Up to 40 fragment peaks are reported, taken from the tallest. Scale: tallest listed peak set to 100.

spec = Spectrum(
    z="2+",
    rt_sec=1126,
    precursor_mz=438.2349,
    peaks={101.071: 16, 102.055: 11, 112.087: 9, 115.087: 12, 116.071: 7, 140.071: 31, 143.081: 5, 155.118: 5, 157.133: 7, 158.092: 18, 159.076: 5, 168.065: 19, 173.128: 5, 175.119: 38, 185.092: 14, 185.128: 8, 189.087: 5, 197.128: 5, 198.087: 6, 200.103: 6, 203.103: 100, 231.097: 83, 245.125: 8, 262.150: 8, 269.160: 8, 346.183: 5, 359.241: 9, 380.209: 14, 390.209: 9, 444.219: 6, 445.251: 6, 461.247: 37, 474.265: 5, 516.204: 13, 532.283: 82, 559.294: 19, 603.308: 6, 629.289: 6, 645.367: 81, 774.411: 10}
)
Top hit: TEIAAQSR
ID confidence: 0.99
Alternatives: nothing close
Mods: none
Precursor error: +5.0 ppm
Source protein: Plastoquinone biosynthesis coenzyme/ Coq4 family protein (Synpcc7942_0304, Q31RI3)
Protein positions: 40-47
Species: Synechococcus elongatus
Precursor neutral mass: 874.455 Da
Residues whose order the peaks leave open: none
Fragment ions: 175.12 (y1), 262.15 (y2), 390.21 (y3), 461.25 (y4), 532.28 (y5), 645.37 (y6), 774.41 (y7), 231.10 (b2), 158.09 (y1-NH3), 245.13 (y2-NH3), 444.22 (y4-NH3), 203.10 (a2), 115.09 (int(AA-CO)), 143.08 (int(AA)), 157.13 (int(IA-CO)), 185.13 (int(IA)), 200.10 (int(AQ)), 101.07 (imm Q), 102.06 (imm E), 112.09 (imm R-NH3)

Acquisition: Species sampled: Synechococcus elongatus PCC 7942 = FACHB-805. Conditions of this sample: strain: PCC 7942; material: isolated thylakoid membranes; genotype: wild type; medium: BG11; treatment: growth light (40 µmol photons m-2 s-1); time: 14 days. The peptides result from digestion with trypsin. Acquisition instrument: Q Exactive.